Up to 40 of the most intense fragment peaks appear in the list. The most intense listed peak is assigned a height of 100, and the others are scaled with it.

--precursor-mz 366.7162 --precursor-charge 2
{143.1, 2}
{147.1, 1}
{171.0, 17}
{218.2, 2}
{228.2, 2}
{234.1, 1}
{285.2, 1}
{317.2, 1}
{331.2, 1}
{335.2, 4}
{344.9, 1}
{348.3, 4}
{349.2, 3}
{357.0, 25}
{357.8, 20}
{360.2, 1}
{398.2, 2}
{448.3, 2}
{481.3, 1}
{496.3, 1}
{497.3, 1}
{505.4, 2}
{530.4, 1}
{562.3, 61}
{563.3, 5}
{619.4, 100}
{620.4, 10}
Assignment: IGGGLTSK (prob. 0.99)
Formula: C31H57N9O11 | Theoretical neutral mass: 731.4178 Da | Explained intensity: 82% | Precursor neutral mass: 731.418 Da | Order not shown by the fragments: T6-S7
Peaks accounted for: 619.4 is y7+ | 562.3 is y6+ | 357.8 is p-H2O++ | 171.0 is b2+ | 620.4 is y7+ isotope | 563.3 is y6+ isotope | 335.2 is y3+ | 505.4 is y5+ | 143.1 is a2+ | 147.1 is y1+ | 285.2 is b4+

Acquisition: Source species: Clostridioides difficile 630. Recorded for this sample: strain: 630Δerm; material: cells; extract: cytosolic protein fraction; medium: brain heart infusion (BHI) complex medium; time: late exponential phase; internal standard: 15N-labelled cells grown on 15N-CDCM. Protein digestion was performed with trypsin. Measured on LTQ Orbitrap Velos (CID). Low-resolution MS/MS; allow 0.5 m/z on fragment masses.